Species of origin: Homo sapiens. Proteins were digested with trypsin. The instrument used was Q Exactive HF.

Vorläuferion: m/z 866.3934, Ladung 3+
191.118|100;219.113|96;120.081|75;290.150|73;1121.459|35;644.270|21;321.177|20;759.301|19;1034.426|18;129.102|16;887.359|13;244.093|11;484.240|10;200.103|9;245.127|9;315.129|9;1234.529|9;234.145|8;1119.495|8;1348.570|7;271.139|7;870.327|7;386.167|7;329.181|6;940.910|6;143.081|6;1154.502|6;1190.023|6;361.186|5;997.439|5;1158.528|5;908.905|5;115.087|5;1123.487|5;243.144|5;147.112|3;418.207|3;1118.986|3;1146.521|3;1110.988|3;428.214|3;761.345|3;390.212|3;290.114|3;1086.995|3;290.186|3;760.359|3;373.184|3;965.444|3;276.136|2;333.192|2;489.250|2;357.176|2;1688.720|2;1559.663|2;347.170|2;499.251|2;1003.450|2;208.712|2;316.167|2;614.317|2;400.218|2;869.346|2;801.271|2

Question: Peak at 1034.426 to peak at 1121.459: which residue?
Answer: A difference of 87.033 is observed; it matches serine (S), residue mass 87.032.

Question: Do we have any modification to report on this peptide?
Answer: Yes, the peptide carries oxidation on M11 and carbamidomethylation on C19.

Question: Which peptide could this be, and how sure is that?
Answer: AFAAGADIKEM[Oxidation]QNLSFQDC[Carbamidomethyl]YSSK (high, 99%)

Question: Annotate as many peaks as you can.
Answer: 147.112 y1+, 234.145 y2+, 321.177 y3+, 484.240 y4+, 644.270 y5+, 759.301 y6+, 887.359 y7+, 1034.426 y8+, 1121.459 y9+, 1234.529 y10+, 1348.570 y11+, 940.910 y15++, 997.439 y16++, 1118.986 y19++, 1154.502 y20++, 1190.023 y21++, 219.113 b2+, 290.150 b3+, 361.186 b4+, 418.207 b5+, 489.250 b6+, 129.102 y1-H2O+, 869.346 y7-H2O+, 870.327 y7-NH3+, 1688.720 y14-CH4SO+, 908.905 y15-CH4SO++, 1086.995 y19-CH4SO++, 191.118 a2+, 333.192 a4+, 390.212 a5+, 115.087 internal-AA-CO, 143.081 internal-AA, 200.103 internal-AAG, 244.093 internal-QD, 271.139 internal-AAGA, 276.136 internal-FQ, 315.129 internal-AGAD, 347.170 internal-FAAG, 357.176 internal-GADI, 120.081 Imm-F, 1119.495 y19++ isotope

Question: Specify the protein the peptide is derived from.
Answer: Enoyl-CoA hydratase, mitochondrial (ECHS1, P30084), residues 93 to 115.

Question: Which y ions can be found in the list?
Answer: y1, y2, y3, y4, y5, y6, y7, y8, y9, y10, y11, y15, y16, y19, y20 and y21.